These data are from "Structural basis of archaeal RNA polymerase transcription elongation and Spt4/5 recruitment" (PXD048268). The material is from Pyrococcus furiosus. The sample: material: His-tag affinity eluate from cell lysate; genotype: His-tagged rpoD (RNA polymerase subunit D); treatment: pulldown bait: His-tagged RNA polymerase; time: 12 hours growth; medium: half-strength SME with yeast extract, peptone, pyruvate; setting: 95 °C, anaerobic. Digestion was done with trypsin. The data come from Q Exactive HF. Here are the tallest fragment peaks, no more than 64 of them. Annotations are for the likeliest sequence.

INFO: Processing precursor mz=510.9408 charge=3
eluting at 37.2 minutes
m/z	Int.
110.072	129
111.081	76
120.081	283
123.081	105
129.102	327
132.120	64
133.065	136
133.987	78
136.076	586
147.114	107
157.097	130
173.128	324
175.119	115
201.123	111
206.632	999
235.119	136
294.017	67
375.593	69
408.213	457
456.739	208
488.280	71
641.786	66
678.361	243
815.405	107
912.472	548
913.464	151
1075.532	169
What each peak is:
m/z 175.119: y1
m/z 678.361: y5
m/z 408.213: y6(2+)
m/z 912.472: y7
m/z 456.739: y7(2+)
m/z 1075.532: y8
m/z 157.097: b2
m/z 129.102: a2
m/z 173.128: int SI-CO
m/z 201.123: int SI
m/z 235.119: int PH
m/z 110.072: imm H
m/z 120.081: imm F
m/z 136.076: imm Y
ID: VGVSIYPHFLNER (confident, 99%)
Molecular formula: C71H107N19O19
Calculated monoisotopic mass: 1529.7991 Da
Mass error: +1.0 ppm
Explained intensity: 64%
Bonds covered: 6 of 12
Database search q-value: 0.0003